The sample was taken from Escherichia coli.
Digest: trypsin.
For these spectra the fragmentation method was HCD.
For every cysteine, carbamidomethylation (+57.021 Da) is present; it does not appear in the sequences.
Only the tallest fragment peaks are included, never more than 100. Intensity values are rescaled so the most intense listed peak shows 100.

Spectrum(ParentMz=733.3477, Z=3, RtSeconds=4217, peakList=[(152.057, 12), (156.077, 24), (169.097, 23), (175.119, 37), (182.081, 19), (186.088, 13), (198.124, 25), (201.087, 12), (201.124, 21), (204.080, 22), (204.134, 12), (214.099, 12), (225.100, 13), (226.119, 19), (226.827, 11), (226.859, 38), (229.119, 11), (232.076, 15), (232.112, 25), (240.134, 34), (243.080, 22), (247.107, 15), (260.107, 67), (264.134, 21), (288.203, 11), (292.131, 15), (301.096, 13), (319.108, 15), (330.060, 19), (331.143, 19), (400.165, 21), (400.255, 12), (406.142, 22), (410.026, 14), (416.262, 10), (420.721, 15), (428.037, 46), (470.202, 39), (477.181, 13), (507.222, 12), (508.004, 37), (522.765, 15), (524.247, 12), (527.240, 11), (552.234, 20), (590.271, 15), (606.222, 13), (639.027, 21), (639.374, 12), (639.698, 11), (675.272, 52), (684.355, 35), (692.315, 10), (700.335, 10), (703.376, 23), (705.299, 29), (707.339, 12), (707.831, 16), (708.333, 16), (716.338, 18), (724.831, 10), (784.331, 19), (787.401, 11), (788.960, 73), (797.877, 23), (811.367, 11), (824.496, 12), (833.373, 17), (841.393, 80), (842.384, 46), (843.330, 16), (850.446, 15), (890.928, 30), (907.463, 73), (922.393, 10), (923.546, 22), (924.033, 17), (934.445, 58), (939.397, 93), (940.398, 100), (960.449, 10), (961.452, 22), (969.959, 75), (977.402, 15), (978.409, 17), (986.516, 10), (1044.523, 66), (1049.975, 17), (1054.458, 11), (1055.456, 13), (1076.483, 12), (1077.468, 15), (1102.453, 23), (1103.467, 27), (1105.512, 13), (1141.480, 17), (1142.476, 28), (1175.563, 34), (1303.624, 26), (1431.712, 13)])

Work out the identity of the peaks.
175.12 y1; 288.20 y2; 416.26 y3; 703.38 y6; 850.45 y7; 907.46 y8; 1044.52 y9; 522.77 y9++; 1175.56 y10; 1303.62 y11; 716.34 y12++; 797.88 y13++; 841.39 y14++; 890.93 y15++; 934.45 y16++; 969.96 y17++; 1049.98 y18++; 260.11 b2; 331.14 b3; 707.34 y12-H2O++; 707.83 y12-NH3++; 961.45 y17-NH3++; 400.17 b4-H2O; 232.11 a2; 292.13 int GFS; 301.10 int CAS-H2O; 319.11 int CAS; 507.22 int SYQQ; 708.33 y12-NH3++ 13C

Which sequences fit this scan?
1. VCASVSYQQMHGFSAEQLR | 90%